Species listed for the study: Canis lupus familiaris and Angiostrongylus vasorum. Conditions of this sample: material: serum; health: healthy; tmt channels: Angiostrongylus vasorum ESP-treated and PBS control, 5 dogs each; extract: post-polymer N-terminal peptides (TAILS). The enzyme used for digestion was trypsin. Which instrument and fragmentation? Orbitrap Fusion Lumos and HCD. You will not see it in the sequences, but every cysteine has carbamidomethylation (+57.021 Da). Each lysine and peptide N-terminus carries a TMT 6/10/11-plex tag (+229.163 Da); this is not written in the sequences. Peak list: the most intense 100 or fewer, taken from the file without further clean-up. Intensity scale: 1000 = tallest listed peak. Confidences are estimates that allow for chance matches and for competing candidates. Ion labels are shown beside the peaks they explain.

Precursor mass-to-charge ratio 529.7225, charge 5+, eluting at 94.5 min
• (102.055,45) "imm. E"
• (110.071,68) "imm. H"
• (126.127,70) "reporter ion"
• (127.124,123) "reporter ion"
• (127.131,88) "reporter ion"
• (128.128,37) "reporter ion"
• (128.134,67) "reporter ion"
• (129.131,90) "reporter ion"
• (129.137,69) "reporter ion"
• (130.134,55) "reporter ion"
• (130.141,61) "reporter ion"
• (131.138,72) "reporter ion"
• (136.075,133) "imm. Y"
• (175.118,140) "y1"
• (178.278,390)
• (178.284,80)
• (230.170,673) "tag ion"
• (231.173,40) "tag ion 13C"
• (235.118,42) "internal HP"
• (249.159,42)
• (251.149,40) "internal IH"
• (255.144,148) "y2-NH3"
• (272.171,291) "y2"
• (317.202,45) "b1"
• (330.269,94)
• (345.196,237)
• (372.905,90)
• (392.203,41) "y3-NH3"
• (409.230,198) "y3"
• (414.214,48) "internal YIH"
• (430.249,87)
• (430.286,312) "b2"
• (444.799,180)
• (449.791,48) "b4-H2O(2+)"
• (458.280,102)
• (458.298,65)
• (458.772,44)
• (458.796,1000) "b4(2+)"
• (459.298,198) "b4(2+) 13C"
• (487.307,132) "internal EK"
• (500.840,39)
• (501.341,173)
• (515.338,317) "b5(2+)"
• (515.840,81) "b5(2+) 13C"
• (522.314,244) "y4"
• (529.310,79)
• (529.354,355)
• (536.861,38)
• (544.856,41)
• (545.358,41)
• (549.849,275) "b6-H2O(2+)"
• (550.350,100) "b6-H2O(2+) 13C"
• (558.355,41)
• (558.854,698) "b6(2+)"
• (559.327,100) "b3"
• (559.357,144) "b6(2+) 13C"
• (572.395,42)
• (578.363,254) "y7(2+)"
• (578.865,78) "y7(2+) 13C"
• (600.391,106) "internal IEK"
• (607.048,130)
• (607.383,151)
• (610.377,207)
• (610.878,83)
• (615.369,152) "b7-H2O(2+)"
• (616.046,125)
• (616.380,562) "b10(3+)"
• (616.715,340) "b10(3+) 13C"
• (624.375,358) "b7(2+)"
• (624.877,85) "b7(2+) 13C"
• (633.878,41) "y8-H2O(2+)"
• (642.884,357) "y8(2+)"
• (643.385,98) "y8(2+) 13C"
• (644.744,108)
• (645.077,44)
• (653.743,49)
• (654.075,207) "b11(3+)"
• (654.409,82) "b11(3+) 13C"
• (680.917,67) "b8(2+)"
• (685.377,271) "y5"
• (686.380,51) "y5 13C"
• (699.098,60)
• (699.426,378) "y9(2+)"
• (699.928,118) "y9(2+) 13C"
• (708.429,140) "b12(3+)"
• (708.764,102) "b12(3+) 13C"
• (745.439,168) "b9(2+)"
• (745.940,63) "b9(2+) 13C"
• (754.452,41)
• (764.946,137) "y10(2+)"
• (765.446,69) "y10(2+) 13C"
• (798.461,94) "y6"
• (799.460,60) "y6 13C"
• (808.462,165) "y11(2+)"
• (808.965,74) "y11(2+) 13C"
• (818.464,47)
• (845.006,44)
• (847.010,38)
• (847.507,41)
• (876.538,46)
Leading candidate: SIEKISMLEKIYIHPR
Estimated confidence: 99%
Next best: n/a
Molecular formula: C113[13C]12H209N26[15N]3O30S | Error: +0.3 ppm | Explained intensity: 76% | Bond coverage: 15 of 15 | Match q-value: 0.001 | Protein match: Prothrombin (F2, A0A8C0SEK6) | Location: 485-500 | Observed mass: 2643.576 Da | Stretches of unproven order: none